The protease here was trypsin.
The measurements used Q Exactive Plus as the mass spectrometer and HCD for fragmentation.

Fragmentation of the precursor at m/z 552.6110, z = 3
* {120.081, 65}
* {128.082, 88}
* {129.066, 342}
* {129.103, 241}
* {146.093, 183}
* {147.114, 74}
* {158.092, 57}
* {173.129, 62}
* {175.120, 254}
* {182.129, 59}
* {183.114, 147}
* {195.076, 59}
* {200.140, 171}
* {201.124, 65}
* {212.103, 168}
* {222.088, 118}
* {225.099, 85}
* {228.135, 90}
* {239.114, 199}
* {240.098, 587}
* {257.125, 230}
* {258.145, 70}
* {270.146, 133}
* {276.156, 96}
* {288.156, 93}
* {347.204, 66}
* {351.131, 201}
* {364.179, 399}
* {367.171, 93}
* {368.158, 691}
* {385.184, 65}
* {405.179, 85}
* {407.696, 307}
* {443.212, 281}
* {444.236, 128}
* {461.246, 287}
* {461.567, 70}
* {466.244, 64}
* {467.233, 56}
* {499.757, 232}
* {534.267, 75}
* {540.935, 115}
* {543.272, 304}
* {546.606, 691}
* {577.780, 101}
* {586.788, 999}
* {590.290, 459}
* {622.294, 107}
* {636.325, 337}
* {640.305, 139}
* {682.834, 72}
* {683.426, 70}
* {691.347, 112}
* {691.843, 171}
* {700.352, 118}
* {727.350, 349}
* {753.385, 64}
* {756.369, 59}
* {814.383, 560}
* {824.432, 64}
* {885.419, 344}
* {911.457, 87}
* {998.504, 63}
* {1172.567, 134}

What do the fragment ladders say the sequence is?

The 3+ precursor at m/z 552.6110 corresponds to a neutral mass of 1654.811 Da.

y ions, from the C-terminus, starting at water plus a proton (19.018):
y1 175.120: +156.102 = R
y3 347.204: +172.084 = maybe A + T; order not shown
y4 461.246: +114.042 = N
y5 590.290: +129.044 = E
y6 727.350: +137.060 = H
y7 814.383: +87.033 = S
y8 885.419: +71.036 = A
y9 998.504: +113.085 = L/I
y11 1172.567: +174.063 = maybe A + C, or S + S; order not shown
MH+ exceeds the last y ion by 483.25, corresponding to residues left unassigned

From the N-terminus, the b series, with one proton (1.007) as its origin:
b2 257.125: +256.118 = perhaps Q + Q
b3 385.184: +128.059 = Q

The complement of y 1172.567 lies 99.07 from b 385.184: V

So far the sequence reads {256.118}QV{174.063}LASHEN{172.084}R, with masses in place of the unread parts. Mass does not tell L from I, so L stands for either.

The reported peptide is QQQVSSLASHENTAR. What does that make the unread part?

Gap 256.118 -> QQ (256.117)
Gap 174.063 -> SS (174.064)
Gap 172.084 -> TA (172.085)
Calculated mass 1654.802 Da; observed 1654.811 Da.

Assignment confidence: 99%
Ions assigned:
* 175.120 = y1
* 347.204 = y3
* 461.246 = y4
* 590.290 = y5
* 727.350 = y6
* 364.179 = y6 2+
* 814.383 = y7
* 407.696 = y7 2+
* 885.419 = y8
* 443.212 = y8 2+
* 998.504 = y9
* 499.757 = y9 2+
* 543.272 = y10 2+
* 1172.567 = y11
* 586.788 = y11 2+
* 636.325 = y12 2+
* 700.352 = y13 2+
* 257.125 = b2
* 385.184 = b3
* 158.092 = y1-NH3
* 534.267 = y10-H2O 2+
* 577.780 = y11-H2O 2+
* 691.347 = y13-H2O 2+
* 691.843 = y13-NH3 2+
* 239.114 = b2-H2O
* 240.098 = b2-NH3
* 367.171 = b3-H2O
* 368.158 = b3-NH3
* 466.244 = b4-H2O
* 640.305 = b6-H2O
* 753.385 = b7-H2O
* 824.432 = b8-H2O
* 911.457 = b9-H2O
* 546.606 = parent-H2O 3+
* 173.129 = SL-CO internal
* 183.114 = SL-H2O internal
* 200.140 = QV-CO internal
* 201.124 = SL internal
* 225.099 = SH internal
* 228.135 = QV internal
* 270.146 = SSL-H2O internal
* 288.156 = SSL internal